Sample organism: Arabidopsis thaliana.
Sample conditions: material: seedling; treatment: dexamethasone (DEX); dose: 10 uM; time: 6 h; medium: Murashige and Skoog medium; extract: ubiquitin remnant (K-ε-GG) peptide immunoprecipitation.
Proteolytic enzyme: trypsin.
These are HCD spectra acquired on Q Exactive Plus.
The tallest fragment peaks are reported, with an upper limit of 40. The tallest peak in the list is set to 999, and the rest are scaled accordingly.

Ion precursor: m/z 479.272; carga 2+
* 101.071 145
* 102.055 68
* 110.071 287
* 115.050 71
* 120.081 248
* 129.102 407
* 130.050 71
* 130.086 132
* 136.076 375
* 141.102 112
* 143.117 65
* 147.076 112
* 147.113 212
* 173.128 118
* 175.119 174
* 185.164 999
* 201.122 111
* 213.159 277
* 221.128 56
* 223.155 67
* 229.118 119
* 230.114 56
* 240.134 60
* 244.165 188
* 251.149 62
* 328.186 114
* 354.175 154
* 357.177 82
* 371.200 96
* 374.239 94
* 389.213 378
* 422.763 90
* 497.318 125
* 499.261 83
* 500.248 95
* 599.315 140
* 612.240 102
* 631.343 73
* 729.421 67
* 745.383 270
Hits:
- VIDLQK(gg)Q: likely
- IVNQELGGK: long shot
The evidence is split between these peptides.
What each peak is (best match): 147.08 [y(1)], 389.21 [y(2)], 745.38 [y(5)], 213.16 [b(2)], 328.19 [b(3)], 130.05 [y(1)-NH3], 371.20 [y(2)-H2O], 499.26 [y(3)-H2O], 500.25 [y(3)-NH3], 185.16 [a(2)], 357.18 [int DLQ], 599.32 [int DLQK(gg)], 101.07 [Imm-Q]